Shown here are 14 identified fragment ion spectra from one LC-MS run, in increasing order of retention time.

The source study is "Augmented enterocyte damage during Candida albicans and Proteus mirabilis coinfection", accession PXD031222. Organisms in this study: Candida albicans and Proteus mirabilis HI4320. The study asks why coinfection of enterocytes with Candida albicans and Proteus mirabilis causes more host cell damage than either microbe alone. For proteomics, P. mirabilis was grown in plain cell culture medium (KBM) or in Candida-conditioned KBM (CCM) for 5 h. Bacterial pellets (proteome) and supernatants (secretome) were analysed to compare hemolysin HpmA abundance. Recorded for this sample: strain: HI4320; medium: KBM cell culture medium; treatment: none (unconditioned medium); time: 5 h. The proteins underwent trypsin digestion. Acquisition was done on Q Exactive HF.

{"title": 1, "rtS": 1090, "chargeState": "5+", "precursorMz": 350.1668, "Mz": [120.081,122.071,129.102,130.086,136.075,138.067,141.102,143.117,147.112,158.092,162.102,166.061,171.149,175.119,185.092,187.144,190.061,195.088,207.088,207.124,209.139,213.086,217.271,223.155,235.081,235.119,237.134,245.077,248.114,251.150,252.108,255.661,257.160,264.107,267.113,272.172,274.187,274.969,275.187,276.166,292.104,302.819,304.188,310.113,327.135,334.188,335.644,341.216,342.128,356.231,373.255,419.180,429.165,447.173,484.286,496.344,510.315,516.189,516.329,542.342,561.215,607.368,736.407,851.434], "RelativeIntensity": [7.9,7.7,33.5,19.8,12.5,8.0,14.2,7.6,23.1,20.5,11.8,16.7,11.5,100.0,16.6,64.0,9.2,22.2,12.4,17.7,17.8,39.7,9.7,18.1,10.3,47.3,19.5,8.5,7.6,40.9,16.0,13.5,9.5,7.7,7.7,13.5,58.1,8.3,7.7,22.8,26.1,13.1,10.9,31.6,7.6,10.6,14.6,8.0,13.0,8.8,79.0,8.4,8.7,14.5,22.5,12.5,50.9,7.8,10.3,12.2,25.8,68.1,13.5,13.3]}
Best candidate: HGDHNHTPDEPHVVR
Assignment confidence: 0.99
Alternative assignments: none
Modified residues: none
Formula: C73H107N27O24
Order not shown by the fragments: H1-G2, H6-T7
Annotation:
158.092 y1-17
175.119 y1
185.092 int. PD-28
195.088 b2
207.124 int. PH-28
209.139 int. HV-28
213.086 int. PD
235.119 int. PH
237.134 int. HV
245.077 int. DE
252.108 int. HN
255.661 y4(2+)
257.160 y2-17
267.113 b7(3+)
274.187 y2
292.104 b3-18
304.188 y5(2+)
310.113 b3
334.188 int. PHV
342.128 int. PDE
356.231 y3-17
373.255 y3
419.180 a4
429.165 b4-18
447.173 b4
510.315 y4
561.215 b5
607.368 y5
736.407 y6
851.434 y7

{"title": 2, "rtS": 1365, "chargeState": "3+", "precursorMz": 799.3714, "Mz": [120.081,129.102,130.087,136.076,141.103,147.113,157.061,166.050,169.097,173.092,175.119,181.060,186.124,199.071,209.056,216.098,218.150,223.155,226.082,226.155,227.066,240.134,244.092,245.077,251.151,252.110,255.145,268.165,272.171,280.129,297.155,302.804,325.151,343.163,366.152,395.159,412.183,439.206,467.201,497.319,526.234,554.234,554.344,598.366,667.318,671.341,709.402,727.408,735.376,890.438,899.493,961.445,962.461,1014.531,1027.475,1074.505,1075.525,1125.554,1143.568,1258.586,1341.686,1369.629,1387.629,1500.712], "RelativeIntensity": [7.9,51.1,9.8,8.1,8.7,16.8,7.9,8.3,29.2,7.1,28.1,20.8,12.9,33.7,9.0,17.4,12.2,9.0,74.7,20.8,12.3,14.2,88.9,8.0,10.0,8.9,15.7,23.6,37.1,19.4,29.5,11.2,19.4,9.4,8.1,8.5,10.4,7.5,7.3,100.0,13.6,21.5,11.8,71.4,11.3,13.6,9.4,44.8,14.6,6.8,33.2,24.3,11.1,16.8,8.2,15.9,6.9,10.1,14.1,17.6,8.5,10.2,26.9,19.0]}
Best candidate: ENVSTNNHIEDEDTAETPKPR
Assignment confidence: 0.99
Alternative assignments: none
Modified residues: none
Formula: C97H154N30O41
Order not shown by the fragments: E1-N2, S4-H8, E12-D13, T14-A15, P18-K19
Annotation:
173.092 int. TA
175.119 y1
216.098 a2
223.155 int. HI-28
226.082 b2-18
226.155 int. PK
227.066 b2-17
244.092 b2
245.077 int. ED
251.151 int. HI
252.110 int. NH
255.145 y2-17
272.171 y2
325.151 b3-18
343.163 b3
366.152 int. NNH
412.183 b4-18
467.201 int. TNNH
497.319 y4
598.366 y5
709.402 y6-18
727.408 y6
899.493 y8
1027.475 y18(2+)
1125.554 y10-18
1143.568 y10
1258.586 y11
1369.629 y12-18
1387.629 y12
1500.712 y13

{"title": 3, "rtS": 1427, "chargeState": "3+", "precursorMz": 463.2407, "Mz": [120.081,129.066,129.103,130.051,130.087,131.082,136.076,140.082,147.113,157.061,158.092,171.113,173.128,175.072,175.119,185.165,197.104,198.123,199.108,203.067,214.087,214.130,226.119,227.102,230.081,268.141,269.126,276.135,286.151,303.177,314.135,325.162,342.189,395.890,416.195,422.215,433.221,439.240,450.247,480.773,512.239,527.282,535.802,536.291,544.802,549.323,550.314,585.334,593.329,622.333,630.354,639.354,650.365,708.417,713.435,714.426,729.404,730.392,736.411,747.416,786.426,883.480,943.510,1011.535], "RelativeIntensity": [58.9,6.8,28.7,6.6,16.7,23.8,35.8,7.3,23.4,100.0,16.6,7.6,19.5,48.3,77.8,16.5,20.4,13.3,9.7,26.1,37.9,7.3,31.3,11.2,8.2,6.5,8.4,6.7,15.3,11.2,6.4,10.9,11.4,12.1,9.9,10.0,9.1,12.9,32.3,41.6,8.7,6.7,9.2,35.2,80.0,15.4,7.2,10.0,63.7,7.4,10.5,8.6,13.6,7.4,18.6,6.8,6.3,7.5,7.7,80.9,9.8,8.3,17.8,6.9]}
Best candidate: SDPQGRPTVFQR
Assignment confidence: 0.99
Alternative assignments: none
Modified residues: none
Formula: C59H94N20O19
Order not shown by the fragments: S1-D2, G5-R6, T8-V9
Annotation:
120.081 immonium F
158.092 y1-17
171.113 int. PT-28
175.072 a2
175.119 y1
198.123 int. PQ-28
199.108 int. PT
203.067 b2
214.130 int. GR
226.119 int. PQ
276.135 int. FQ
286.151 y2-17
303.177 y2
342.189 int. QGR
395.890 y10(3+)
433.221 y3-17
439.240 int. PQGR
450.247 y3
480.773 y8(2+)
535.802 y9-18(2+)
536.291 y9-17(2+)
544.802 y9(2+)
593.329 y10(2+)
650.365 y5
729.404 y6-18
730.392 y6-17
747.416 y6
943.510 y8-17

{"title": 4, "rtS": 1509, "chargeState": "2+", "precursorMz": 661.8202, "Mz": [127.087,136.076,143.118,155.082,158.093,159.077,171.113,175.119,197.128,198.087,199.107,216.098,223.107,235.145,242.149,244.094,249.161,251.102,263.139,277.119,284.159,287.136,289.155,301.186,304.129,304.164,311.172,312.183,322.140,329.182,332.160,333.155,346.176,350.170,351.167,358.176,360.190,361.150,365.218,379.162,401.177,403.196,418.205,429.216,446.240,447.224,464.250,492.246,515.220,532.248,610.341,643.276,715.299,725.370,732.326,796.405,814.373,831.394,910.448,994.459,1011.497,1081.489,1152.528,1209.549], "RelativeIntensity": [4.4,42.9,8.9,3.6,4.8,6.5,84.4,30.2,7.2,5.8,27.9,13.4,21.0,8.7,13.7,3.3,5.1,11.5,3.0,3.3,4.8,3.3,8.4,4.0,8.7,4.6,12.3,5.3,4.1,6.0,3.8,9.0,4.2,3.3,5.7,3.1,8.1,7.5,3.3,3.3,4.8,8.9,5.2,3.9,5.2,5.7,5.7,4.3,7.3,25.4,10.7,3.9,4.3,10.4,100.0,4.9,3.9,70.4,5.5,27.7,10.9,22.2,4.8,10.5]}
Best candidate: LGASYVAENNER
Assignment confidence: 0.99
Alternative assignments: none
Modified residues: none
Formula: C55H87N17O21
Order not shown by the fragments: A7-E8
Annotation:
136.076 immonium Y
143.118 a2
158.093 y1-17
159.077 int. AS
171.113 b2
175.119 y1
198.087 int. GAS-18
216.098 int. GAS
223.107 int. SY-28
235.145 int. YV-28
242.149 b3
244.094 int. EN
251.102 int. SY
263.139 int. YV
287.136 y2-17
301.186 a4
304.129 int. ASY-18
304.164 y2
311.172 b4-18
322.140 int. ASY
329.182 b4
332.160 int. SYV-18
350.170 int. SYV
379.162 int. GASY
401.177 y3-17
418.205 y3
464.250 a5
492.246 b5
515.220 y4-17
532.248 y4
643.276 y5-18
715.299 y6-17
732.326 y6
814.373 y7-17
831.394 y7
994.459 y8
1081.489 y9
1152.528 y10
1209.549 y11

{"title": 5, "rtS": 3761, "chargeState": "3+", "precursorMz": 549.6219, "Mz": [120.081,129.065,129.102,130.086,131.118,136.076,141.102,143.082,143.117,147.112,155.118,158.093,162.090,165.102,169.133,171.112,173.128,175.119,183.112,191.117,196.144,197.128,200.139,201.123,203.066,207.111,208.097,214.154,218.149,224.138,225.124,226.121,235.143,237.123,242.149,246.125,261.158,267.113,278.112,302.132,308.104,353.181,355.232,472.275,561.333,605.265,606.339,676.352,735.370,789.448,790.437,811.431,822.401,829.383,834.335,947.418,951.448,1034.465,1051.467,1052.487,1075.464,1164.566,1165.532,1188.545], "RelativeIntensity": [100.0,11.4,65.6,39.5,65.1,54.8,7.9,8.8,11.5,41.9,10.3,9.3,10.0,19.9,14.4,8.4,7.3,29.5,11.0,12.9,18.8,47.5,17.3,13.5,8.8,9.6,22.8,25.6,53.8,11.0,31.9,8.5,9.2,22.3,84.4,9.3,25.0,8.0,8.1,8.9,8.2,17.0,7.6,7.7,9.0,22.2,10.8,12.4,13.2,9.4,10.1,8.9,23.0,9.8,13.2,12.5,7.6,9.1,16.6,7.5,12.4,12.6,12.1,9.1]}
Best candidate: IQLQINDGREFDAK
Assignment confidence: 0.99
Alternative assignments: none
Modified residues: none
Formula: C71H115N21O24
Order not shown by the fragments: I1-Q2, N6-D7, G8-D12
Annotation:
120.081 immonium F
129.102 y1-18
130.086 y1-17
147.112 y1
200.139 y2-18
201.123 y2-17
214.154 a2
218.149 y2
224.138 b2-18
225.124 b2-17
242.149 b2
355.232 b3
822.401 y7
1051.467 y9
1164.566 y10

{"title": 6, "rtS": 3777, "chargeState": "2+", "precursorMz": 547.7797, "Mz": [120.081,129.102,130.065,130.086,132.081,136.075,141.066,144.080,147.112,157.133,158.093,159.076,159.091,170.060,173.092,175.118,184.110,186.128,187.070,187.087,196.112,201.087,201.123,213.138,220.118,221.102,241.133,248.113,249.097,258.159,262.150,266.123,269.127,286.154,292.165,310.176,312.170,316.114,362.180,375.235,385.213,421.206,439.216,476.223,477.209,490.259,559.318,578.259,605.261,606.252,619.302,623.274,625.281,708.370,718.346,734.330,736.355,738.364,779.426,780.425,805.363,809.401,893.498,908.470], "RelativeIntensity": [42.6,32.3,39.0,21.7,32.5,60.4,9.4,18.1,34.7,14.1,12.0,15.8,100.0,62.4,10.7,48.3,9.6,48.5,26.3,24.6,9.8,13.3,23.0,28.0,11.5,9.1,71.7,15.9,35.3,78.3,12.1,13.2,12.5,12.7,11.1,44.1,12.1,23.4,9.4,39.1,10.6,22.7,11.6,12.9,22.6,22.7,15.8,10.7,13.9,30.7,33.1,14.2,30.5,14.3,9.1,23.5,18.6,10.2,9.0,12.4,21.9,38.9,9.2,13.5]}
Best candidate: WVALGEEYK
Assignment confidence: 0.99
Alternative assignments: none
Modified residues: none
Formula: C52H75N11O15
Order not shown by the fragments: G5-E6
Annotation:
129.102 y1-18
130.086 y1-17
136.075 immonium Y
147.112 y1
159.091 immonium W
258.159 a2
286.154 b2
292.165 y2-18
310.176 y2
316.114 int. GEE
421.206 y3-18
439.216 y3
625.281 y5
738.364 y6
809.401 y7
908.470 y8
Likely interfering peptide: QHLDELVADEDLSR, charge 3, m/z 547.27; its peaks: y1 175.118, y2 262.150, b2 266.123, y3 375.235, y4 490.259, y5 619.302, b5 623.274, y6 734.330, b6 736.355, y7 805.363

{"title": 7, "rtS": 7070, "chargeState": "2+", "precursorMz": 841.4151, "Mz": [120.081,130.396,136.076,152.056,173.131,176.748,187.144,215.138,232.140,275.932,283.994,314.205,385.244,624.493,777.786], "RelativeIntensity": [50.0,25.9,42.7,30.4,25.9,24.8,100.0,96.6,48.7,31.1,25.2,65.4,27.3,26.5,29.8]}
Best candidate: TLVAIMENYQTADGR
Assignment confidence: 0.90
Alternative assignments: none
Modified residues: none
Formula: C71H116N20O25S
Order not shown by the fragments: T1-L2, I5-D13, G14-R15
Annotation:
136.076 immonium Y
187.144 a2
215.138 b2
232.140 y2
314.205 b3
385.244 b4

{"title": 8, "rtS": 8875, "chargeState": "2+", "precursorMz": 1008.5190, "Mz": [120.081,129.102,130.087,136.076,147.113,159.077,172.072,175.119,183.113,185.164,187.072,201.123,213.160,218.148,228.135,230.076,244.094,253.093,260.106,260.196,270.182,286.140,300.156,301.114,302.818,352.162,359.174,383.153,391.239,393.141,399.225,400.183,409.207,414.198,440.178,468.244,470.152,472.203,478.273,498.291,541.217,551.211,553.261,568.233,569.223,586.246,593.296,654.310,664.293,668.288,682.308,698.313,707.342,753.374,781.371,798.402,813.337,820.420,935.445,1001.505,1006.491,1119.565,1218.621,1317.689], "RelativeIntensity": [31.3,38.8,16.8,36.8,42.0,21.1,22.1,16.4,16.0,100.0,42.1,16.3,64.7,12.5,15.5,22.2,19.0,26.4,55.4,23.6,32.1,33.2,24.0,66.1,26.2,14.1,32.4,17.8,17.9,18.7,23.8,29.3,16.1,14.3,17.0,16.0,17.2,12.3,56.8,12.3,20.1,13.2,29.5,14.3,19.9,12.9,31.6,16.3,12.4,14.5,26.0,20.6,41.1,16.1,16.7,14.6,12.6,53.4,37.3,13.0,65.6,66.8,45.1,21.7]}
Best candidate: LVGENGEVVLADINDSMLK
Assignment confidence: 0.99
Alternative assignments: none
Modified residues: none
Formula: C86H146N22O31S
Order not shown by the fragments: L1-V2, N5-E7
Annotation:
129.102 y1-18
130.087 y1-17
147.113 y1
159.077 int. GE-28
172.072 int. NG
185.164 a2
187.072 int. GE
213.160 b2
228.135 int. IN
230.076 int. ND
244.094 int. EN
260.196 y2
270.182 b3
286.140 int. VGE
300.156 int. LAD
301.114 int. GEN
391.239 y3
399.225 b4
400.183 int. VGEN
414.198 int. ADIN
478.273 y4
553.261 b6-17
593.296 y5
682.308 b7-17
707.342 y6
781.371 b8-17
798.402 b8
820.420 y7
935.445 y8
1006.491 y9
1119.565 y10
1218.621 y11
1317.689 y12

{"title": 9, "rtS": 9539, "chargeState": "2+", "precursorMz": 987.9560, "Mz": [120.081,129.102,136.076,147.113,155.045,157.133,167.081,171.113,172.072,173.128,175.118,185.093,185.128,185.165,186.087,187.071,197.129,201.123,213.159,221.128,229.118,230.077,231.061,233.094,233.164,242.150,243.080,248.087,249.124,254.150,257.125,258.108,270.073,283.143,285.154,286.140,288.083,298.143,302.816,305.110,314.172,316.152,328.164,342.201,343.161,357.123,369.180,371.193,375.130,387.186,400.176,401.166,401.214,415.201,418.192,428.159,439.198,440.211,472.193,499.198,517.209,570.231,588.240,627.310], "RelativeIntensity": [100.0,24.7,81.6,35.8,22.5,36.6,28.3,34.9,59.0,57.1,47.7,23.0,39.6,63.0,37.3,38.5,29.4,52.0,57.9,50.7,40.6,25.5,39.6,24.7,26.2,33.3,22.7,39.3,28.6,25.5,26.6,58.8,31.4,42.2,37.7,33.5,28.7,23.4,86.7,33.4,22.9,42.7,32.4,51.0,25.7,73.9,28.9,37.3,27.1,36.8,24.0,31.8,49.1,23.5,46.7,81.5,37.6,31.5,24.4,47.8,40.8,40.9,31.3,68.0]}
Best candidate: EMNAAAVNDIASLDAALGND
Assignment confidence: 0.90
Alternative assignments: none
Modified residues: none
Formula: C80H131N23O33S
Order not shown by the fragments: E1-N3, V7-A16, N19-D20
Annotation:
230.077 y2-18
231.061 y2-17
233.094 a2
242.150 int. AAV
243.080 b2-18
248.087 y2
257.125 int. NAA
258.108 int. DAA
285.154 int. AVN
288.083 y3-17
305.110 y3
316.152 int. SLD
343.161 int. NDI
357.123 b3-18
371.193 int. LDAA
375.130 b3
387.186 int. DIAS
400.176 y4-18
401.166 y4-17
418.192 y4
428.159 b4-18
499.198 b5-18
517.209 b5
570.231 b6-18
588.240 b6

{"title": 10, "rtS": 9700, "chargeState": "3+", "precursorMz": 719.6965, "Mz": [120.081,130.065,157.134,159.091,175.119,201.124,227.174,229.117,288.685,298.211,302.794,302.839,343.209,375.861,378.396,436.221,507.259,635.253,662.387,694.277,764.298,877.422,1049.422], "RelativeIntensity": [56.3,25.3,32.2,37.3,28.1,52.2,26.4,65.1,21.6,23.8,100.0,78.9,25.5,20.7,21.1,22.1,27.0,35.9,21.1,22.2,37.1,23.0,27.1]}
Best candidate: LALAQLNWVVGDIEGNC[Carbamidomethyl]ER
Assignment confidence: 0.90
Alternative assignments: none
Modified residues: carbamidomethylation on C17
Formula: C93H149N27O30S
Order not shown by the fragments: L1-L3, A4-V10, G11-I13, G15-E18
Annotation:
157.134 a2
159.091 immonium W
175.119 y1
298.211 b3
635.253 y5
764.298 y6
1049.422 y9

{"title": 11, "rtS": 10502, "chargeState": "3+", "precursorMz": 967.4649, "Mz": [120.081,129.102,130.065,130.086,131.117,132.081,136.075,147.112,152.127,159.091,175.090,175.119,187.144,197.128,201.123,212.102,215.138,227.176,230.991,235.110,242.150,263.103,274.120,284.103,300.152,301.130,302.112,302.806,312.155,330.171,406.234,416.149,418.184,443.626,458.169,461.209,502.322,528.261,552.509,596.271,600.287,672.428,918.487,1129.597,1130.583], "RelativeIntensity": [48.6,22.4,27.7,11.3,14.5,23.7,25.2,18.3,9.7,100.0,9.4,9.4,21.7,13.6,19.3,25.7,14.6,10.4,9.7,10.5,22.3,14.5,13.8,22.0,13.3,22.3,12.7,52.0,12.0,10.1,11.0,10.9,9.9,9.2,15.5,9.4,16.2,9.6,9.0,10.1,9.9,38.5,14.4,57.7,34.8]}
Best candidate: LQSSAYDFVITDWNMPNMDGLELLK
Assignment confidence: 0.90
Alternative assignments: none
Modified residues: none
Formula: C130H198N30O41S2
Order not shown by the fragments: L1-Q2, S3-M15, P16-N17, M18-D19, G20-L21
Annotation:
120.081 immonium F
129.102 y1-18
130.086 y1-17
136.075 immonium Y
147.112 y1
159.091 immonium W
187.144 y3(2+)
197.128 int. IT-18
212.102 int. PN
215.138 int. IT
227.176 int. LL
235.110 int. AY
242.150 b2
263.103 int. DF
274.120 int. DW-28
300.152 int. GLE
301.130 int. WN
302.112 int. DW
312.155 b3-17
458.169 int. PNMD
502.322 y4
672.428 y6
918.487 y8
1129.597 y10

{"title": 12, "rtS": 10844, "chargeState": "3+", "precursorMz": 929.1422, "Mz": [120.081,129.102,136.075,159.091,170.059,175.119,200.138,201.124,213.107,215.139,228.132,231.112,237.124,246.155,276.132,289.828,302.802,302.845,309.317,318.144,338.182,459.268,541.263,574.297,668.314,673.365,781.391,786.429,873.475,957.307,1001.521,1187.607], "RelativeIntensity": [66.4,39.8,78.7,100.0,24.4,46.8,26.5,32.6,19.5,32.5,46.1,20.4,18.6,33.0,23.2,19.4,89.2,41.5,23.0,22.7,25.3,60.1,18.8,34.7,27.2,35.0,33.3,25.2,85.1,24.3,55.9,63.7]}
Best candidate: TVHAC[Carbamidomethyl]VLQDSLNFLWQSLVDNIGR
Assignment confidence: 0.90
Alternative assignments: none
Modified residues: carbamidomethylation on C5
Formula: C123H193N35O37S
Order not shown by the fragments: T1-V2, A4-V6, Q8-L14, S17-L18, N21-G23
Annotation:
120.081 immonium F
159.091 immonium W
175.119 y1
200.138 int. LN-28
201.124 b2
228.132 int. LN
338.182 b3
459.268 y4
574.297 y5
668.314 b6
673.365 y6
781.391 b7
873.475 y8
1001.521 y9
1187.607 y10

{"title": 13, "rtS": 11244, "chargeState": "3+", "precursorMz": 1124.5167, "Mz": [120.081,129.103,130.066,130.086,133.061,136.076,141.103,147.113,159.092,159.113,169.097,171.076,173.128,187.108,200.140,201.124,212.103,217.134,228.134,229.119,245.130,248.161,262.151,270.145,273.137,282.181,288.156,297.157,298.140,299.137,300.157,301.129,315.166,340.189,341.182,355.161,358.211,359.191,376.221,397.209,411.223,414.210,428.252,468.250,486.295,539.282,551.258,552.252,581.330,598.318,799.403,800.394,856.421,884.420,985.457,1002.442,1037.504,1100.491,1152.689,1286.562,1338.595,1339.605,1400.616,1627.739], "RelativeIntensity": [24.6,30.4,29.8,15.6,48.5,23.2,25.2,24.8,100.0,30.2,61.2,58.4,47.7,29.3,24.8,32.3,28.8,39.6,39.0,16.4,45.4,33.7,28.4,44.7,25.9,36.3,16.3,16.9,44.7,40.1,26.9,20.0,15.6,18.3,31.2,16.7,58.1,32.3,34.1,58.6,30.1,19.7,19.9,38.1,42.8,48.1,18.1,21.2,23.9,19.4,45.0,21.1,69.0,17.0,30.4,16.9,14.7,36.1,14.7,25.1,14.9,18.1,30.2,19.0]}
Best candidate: STQPAIDAIMDGMNWLNLNWDEGPYYQTK
Assignment confidence: 0.90
Alternative assignments: none
Modified residues: none
Formula: C150H219N37O48S2
Order not shown by the fragments: S1-I6, D7-L16, N17-L18, P24-Y25
Annotation:
129.103 y1-18
130.086 y1-17
136.076 immonium Y
147.113 y1
159.092 immonium W
171.076 b2-18
248.161 y2
270.145 y4(2+)
282.181 int. PAI
297.157 int. QPA
299.137 b3-18
300.157 int. AID
358.211 y3-18
359.191 y3-17
376.221 y3
397.209 int. PAID
539.282 y4
581.330 int. PAIDAI
598.318 b6
799.403 y6
856.421 y7
985.457 y8
1100.491 y9
1286.562 y10
1400.616 y11
1627.739 y13

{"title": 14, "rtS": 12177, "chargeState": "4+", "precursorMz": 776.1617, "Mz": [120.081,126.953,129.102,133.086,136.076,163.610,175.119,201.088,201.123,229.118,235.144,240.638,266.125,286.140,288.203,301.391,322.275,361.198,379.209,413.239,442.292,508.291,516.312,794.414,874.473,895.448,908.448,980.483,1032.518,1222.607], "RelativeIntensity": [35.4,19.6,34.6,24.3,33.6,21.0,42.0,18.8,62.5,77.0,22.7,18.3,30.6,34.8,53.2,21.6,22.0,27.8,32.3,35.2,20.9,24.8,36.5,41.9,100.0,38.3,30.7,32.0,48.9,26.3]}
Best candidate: HQLPIEGVVEAIIDGVQSALHTYDVEIR
Assignment confidence: 0.90
Alternative assignments: none
Modified residues: none
Formula: C138H221N37O44
Order not shown by the fragments: H1-Q2, P4-V8, V9-I12, I13-L20, Y23-D24, V25-E26
Annotation:
136.076 immonium Y
175.119 y1
201.088 int. EA
201.123 int. VE-28
229.118 int. VE
266.125 b2
286.140 int. EGV
288.203 y2
361.198 b3-18
379.209 b3
413.239 int. VEAI
516.312 y4
794.414 y6
874.473 b8
895.448 y7
908.448 y16(2+)
1032.518 y8